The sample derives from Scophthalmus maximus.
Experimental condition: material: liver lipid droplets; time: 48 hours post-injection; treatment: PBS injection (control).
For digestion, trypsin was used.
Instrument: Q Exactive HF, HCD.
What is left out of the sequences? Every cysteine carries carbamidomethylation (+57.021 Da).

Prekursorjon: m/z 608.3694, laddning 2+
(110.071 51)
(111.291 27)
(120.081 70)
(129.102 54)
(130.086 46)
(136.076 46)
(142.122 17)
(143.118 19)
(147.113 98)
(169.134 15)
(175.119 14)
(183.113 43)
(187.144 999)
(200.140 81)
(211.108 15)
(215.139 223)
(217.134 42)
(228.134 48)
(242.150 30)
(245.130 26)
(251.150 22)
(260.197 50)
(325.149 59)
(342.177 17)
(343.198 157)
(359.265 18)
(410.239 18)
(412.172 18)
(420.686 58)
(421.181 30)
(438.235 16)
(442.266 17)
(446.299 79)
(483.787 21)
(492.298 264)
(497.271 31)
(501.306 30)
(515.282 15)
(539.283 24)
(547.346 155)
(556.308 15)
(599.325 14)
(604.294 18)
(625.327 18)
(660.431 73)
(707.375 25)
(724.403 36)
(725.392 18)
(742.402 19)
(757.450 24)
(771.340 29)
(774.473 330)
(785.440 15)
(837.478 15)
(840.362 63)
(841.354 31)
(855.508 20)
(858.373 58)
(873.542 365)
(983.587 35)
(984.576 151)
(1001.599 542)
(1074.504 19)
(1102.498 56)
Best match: TIQVNLTSVIK
Assignment confidence: very strong, 99%
Mods: none
Calculated monoisotopic mass: 1214.7234 Da
Mass error: +0.7 ppm
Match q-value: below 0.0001
Stretches of unproven order: T1-I2
Annotated peaks:
(110.071 51) (n/a)
(111.291 27) (n/a)
(120.081 70) (n/a)
(129.102 54) (y1-H2O+)
(130.086 46) (y1-NH3+)
(136.076 46) (n/a)
(142.122 17) (n/a)
(143.118 19) (n/a)
(147.113 98) (y1+)
(169.134 15) (n/a)
(175.119 14) (n/a)
(183.113 43) (n/a)
(187.144 999) (a2+)
(200.140 81) (int. QV-CO)
(211.108 15) (n/a)
(215.139 223) (b2+)
(217.134 42) (n/a)
(228.134 48) (int. QV)
(242.150 30) (int. IQ)
(245.130 26) (n/a)
(251.150 22) (n/a)
(260.197 50) (y2+)
(325.149 59) (n/a)
(342.177 17) (int. QVN)
(343.198 157) (b3+)
(359.265 18) (y3+)
(410.239 18) (n/a)
(412.172 18) (n/a)
(420.686 58) (n/a)
(421.181 30) (n/a)
(438.235 16) (n/a)
(442.266 17) (b4+)
(446.299 79) (y4+)
(483.787 21) (n/a)
(492.298 264) (y9-H2O++)
(497.271 31) (n/a)
(501.306 30) (y9++)
(515.282 15) (n/a)
(539.283 24) (b5-NH3+)
(547.346 155) (y5+)
(556.308 15) (b5+)
(599.325 14) (n/a)
(604.294 18) (n/a)
(625.327 18) (n/a)
(660.431 73) (y6+)
(707.375 25) (n/a)
(724.403 36) (n/a)
(725.392 18) (n/a)
(742.402 19) (n/a)
(757.450 24) (y7-NH3+)
(771.340 29) (n/a)
(774.473 330) (y7+)
(785.440 15) (n/a)
(837.478 15) (n/a)
(840.362 63) (n/a)
(841.354 31) (n/a)
(855.508 20) (n/a)
(858.373 58) (n/a)
(873.542 365) (y8+)
(983.587 35) (y9-H2O+)
(984.576 151) (y9-NH3+)
(1001.599 542) (y9+)
(1074.504 19) (n/a)
(1102.498 56) (n/a)